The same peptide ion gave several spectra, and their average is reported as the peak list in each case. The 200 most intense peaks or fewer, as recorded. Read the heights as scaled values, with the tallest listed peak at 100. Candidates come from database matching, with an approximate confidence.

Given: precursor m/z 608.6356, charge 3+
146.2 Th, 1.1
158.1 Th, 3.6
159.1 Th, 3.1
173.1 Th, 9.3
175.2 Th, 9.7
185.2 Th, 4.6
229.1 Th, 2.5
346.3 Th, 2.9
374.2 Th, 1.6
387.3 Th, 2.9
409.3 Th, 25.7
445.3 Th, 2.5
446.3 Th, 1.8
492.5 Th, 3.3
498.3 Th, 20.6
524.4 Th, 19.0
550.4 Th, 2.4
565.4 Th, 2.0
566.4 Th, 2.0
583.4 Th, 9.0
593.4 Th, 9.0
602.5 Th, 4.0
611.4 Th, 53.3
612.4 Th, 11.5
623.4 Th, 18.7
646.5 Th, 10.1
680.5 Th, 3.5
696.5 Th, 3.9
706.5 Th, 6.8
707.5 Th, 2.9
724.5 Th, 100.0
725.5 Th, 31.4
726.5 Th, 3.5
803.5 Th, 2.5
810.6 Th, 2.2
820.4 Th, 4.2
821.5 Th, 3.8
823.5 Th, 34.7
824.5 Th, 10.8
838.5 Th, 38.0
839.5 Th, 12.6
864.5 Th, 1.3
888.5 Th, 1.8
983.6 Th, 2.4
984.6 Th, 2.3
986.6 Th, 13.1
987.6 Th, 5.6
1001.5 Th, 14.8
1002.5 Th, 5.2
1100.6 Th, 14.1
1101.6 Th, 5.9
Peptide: HSSGEIINYVTVDAYR
Confidence: high
Alternative assignments: none in contention
Formula: C80H122N22O27 | Theoretical neutral mass: 1822.8850 Da | Matched intensity: 79% | Backbone bonds with an ion: 9 of 15 | Residues the ladder does not order: H1-G4, I7-N8, V10-T11, A14-Y15
Matched peaks:
y1-NH3	158.1
y1	175.2
b4 2+	185.2
y3	409.3
b9-H2O 2+	492.5
b5	498.3
y4	524.4
a6	583.4
b6-H2O	593.4
b6	611.4
b6 M+1	612.4
y5	623.4
a7	696.5
y6 or b7	724.5
b8-H2O	820.4
y7	823.5
y7 M+1	824.5
b8	838.5
b8 M+1	839.5
b9-H2O	983.6
y8	986.6
y8 M+1	987.6
b9	1001.5
b9 M+1	1002.5
y9 or b10	1100.6

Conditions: The sample originates from Zea mays. Fragmentation was done with HCD. Expect fragment mass errors of up to 0.5 m/z.